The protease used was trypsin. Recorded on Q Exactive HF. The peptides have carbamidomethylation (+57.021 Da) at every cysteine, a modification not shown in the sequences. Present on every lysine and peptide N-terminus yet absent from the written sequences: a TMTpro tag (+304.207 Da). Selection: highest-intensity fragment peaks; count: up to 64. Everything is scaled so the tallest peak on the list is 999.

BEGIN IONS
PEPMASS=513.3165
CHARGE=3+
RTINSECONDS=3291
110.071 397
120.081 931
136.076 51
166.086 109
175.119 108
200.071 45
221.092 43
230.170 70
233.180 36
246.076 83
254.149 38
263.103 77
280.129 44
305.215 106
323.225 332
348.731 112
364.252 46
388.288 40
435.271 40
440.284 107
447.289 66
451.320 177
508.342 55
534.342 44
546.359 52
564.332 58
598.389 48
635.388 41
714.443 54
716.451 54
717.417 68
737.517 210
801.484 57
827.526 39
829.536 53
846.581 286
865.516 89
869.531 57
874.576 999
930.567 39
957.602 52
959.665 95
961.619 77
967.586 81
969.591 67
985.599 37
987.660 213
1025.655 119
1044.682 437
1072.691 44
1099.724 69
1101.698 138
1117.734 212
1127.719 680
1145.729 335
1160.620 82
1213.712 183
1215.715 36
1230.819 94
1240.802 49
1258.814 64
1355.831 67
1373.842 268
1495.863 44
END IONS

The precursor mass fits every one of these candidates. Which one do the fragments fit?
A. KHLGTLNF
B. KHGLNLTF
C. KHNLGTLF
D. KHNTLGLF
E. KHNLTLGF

A. Matches among the b and y ions: 8 for A, 4 for B, 4 for C, 3 for D and 4 for E.

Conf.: 0.99
Annotation: imm. H 110.071; imm. F 120.081; y1 166.086; y2-NH3 263.103; y2 280.129; intact tag 305.215; b1 737.517; a2 846.581; b2 874.576; a3 959.665; b3 987.660; b4 1044.682; a5 1117.734; b5-H2O 1127.719; b5 1145.729; a6 1230.819; b6-H2O 1240.802; b6 1258.814; b7-NH3 1355.831